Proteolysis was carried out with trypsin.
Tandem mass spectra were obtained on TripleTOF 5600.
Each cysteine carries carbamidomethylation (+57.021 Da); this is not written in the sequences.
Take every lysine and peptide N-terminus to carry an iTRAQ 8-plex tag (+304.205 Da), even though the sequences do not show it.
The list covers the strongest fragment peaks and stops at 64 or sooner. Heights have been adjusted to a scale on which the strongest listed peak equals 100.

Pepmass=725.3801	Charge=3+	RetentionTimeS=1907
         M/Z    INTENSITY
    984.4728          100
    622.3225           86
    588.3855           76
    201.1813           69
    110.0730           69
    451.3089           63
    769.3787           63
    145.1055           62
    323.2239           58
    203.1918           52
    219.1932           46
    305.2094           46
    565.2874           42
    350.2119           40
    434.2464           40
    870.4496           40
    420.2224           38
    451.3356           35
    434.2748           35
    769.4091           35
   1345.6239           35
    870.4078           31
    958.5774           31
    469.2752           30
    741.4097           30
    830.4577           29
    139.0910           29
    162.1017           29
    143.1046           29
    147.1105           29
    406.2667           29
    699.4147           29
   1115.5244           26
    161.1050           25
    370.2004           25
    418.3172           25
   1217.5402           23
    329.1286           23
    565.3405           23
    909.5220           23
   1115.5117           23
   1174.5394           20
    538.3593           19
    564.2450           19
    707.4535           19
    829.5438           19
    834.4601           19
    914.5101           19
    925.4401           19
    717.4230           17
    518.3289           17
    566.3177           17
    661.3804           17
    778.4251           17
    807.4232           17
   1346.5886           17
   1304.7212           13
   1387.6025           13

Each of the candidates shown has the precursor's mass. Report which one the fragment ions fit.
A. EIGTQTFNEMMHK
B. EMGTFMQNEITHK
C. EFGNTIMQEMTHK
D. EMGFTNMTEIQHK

Selected: D, EMGFTNMTEIQHK. Matched b and y ions: 1 for A, 4 for B, 1 for C and 9 for D.

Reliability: high
Identified fragments:
immonium H	110.0730
y3-17(2+)	350.2119
a1	406.2667
b2	565.2874
y2	588.3855
b3	622.3225
y3-17	699.4147
b4	769.3787
b5	870.4496
y5	958.5774
b6	984.4728
b7	1115.5117
y8	1304.7212
b9	1345.6239